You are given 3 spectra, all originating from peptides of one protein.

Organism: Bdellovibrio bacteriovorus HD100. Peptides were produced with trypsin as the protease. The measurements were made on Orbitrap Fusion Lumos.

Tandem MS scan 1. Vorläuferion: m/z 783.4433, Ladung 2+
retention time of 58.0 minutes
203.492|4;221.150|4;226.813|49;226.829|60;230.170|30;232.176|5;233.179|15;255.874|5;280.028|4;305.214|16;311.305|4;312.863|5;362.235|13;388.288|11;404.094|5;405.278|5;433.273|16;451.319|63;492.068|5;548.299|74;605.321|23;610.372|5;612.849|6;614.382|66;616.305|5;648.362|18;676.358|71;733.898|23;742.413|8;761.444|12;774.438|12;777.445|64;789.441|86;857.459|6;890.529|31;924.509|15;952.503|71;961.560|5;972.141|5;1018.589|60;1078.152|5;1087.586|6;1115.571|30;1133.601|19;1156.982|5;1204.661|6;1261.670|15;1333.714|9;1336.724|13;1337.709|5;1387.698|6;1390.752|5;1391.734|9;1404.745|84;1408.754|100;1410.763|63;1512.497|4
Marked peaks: intact tag (305.21), b1 (362.24), a2 (405.28), b2 (433.27), y1 (451.32), b3 (548.30), b4 (605.32), y2 (614.38), a5 (648.36), b5 (676.36), a6 (761.44), precursor-H2O++ (774.44), y3 (777.45), b6 (789.44), y4 (890.53), a7 (924.51), b7 (952.50), y5 (961.56), y6 (1018.59), b8 (1115.57), y8 (1204.66)
Top candidate: (+304.21)-GADGALYYK(+304.21)
Confidence: very high, 99%
Could also be: none

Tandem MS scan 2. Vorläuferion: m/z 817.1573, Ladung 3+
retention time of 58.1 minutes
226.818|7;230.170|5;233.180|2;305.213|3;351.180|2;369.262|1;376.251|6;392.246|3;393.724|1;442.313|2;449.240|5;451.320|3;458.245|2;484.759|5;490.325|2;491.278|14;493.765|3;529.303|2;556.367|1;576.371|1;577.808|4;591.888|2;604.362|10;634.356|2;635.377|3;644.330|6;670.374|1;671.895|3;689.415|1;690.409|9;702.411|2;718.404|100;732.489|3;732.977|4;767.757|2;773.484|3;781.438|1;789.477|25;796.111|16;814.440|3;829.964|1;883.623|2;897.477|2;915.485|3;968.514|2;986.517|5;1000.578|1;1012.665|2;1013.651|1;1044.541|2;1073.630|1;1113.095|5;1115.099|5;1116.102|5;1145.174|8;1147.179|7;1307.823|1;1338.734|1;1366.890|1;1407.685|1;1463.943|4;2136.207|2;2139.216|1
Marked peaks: intact tag (305.21), b4++ (351.18), b1 (392.25), y2++ (442.31), b6-H2O++ (449.24), y1 (451.32), b6++ (458.25), b7-H2O++ (484.76), b7++ (493.77), b2 (529.30), y4++ (556.37), b9++ (577.81), y5++ (591.89), b10++ (634.36), b3 (644.33), b5 (814.44), y2 (883.62), b6-H2O (897.48), b6 (915.49), b7-H2O (968.51), b7 (986.52), y3 (1012.67), b11 (1338.73), y7 (1366.89), y8 (1463.94)
Top candidate: (+304.21)-SHDGLTAPAIAVEK(+304.21)K(+304.21)
Confidence: very high, 99%
Could also be: none

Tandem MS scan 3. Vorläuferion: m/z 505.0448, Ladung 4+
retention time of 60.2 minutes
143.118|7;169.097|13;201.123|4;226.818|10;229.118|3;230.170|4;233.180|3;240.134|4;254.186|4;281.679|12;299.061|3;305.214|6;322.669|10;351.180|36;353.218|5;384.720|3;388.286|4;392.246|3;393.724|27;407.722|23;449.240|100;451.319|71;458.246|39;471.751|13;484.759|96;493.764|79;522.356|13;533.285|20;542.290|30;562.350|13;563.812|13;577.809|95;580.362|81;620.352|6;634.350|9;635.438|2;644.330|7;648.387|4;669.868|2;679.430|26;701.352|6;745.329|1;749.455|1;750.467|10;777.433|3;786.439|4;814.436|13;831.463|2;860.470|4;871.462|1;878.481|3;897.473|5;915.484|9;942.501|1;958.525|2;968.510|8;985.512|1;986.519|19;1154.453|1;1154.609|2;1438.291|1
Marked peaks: internal-AP (169.10), internal-VE-CO (201.12), internal-VE (229.12), internal-APA (240.13), y2-H2O++ (281.68), intact tag (305.21), b3++ (322.67), b4++ (351.18), internal-APAI (353.22), b1 (392.25), b5++ (407.72), b6-H2O++ (449.24), y1 (451.32), b6++ (458.25), b7-H2O++ (484.76), b7++ (493.76), b8-H2O++ (533.29), b8++ (542.29), y2-H2O (562.35), b9++ (577.81), y2 (580.36), b10++ (634.35), b3 (644.33), b11++ (669.87), y3 (679.43), b4 (701.35), y4 (750.47), a5 (786.44), b5 (814.44), b6-H2O (897.47), b6 (915.48), a7 (958.53), b7-H2O (968.51), b7 (986.52), b9 (1154.61)
Top candidate: (+304.21)-SHDGLTAPAIAVEK(+304.21)
Confidence: very high, 99%
Could also be: none

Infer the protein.
Large ribosomal subunit protein bL32 (rpmF, Q6MLJ4).

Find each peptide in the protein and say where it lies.
SHDGLTAPAIAVEK (18-31), SHDGLTAPAIAVEKK (18-32), GADGALYYK (45-53).

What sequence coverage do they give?
39%, that is 24 of 61 residues.